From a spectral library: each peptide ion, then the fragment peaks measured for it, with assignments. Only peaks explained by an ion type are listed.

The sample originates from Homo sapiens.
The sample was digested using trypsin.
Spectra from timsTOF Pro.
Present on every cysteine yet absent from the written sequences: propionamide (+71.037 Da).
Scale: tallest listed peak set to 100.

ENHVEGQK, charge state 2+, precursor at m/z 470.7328
363.143	63	b3-H2O
364.127	26	b3-NH3
381.156	44	b3
461.240	30	y4
461.727	40	precursor-H2O++
462.214	100	precursor-NH3++
463.194	37	b4-NH3
560.300	58	y5
592.243	41	b5-NH3
609.260	32	b5
648.273	33	b6-H2O
649.268	45	b6-NH3
666.284	67	b6
697.361	81	y6
Conf.: 99%